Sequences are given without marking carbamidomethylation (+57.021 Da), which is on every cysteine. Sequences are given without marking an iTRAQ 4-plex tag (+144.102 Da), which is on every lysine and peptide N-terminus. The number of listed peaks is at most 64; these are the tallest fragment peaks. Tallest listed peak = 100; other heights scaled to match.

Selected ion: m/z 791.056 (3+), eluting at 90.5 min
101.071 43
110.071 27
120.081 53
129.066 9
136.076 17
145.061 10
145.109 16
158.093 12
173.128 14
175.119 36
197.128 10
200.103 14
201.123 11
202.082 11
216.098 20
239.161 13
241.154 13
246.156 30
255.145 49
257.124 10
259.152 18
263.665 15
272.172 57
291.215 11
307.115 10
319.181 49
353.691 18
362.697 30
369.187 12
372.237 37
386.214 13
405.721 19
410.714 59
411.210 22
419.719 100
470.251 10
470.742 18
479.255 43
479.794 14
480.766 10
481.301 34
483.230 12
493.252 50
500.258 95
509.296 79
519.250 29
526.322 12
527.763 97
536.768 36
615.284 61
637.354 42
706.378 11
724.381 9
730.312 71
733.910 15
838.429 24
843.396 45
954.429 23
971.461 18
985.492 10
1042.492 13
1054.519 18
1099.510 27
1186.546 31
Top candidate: NLHQSNFSLSGAQIDDNNPR
Chance of being right: 99%
PTMs: only the fixed ones
Formula: C96[13C]3H155N32[15N]O35
Calculated mass: 2370.1434 Da
Protein: Dihydropyrimidinase-related protein 1 (Crmp1, P97427)
Residues: 533-552
Protein's organism: Mus musculus
Measured neutral mass: 2370.146 Da
Stretches of unproven order: none
Peak identities:
101.071,Imm-Q
110.071,Imm-H
120.081,Imm-F
129.066,internal-GA
145.061,internal-SG
145.109,intact tag
158.093,y_1-17
173.128,internal-SL-28
175.119,y_1
200.103,internal-AQ
201.123,internal-SL
202.082,internal-SN
216.098,internal-QS
255.145,y_2-17
257.124,internal-GAQ
259.152,b_1
272.172,y_2
319.181,b_4^2
353.691,b_5-18^2
362.697,b_5^2
369.187,y_3-17
372.237,b_2
386.214,y_3
410.714,b_6-18^2
419.719,b_6^2
481.301,a_3
483.230,y_4-17
493.252,b_7^2
500.258,y_4
509.296,b_3
527.763,b_8-18^2
536.768,b_8^2
615.284,y_5
637.354,b_4
706.378,b_5-18
724.381,b_5
730.312,y_6
838.429,b_6
843.396,y_7
954.429,y_8-17
971.461,y_8
985.492,b_7
1042.492,y_9
1054.519,b_8-18
1099.510,y_10
1186.546,y_11

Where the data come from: The sample originates from Mus musculus. The peptides come from proteins digested with trypsin. Acquisition instrument: Q Exactive.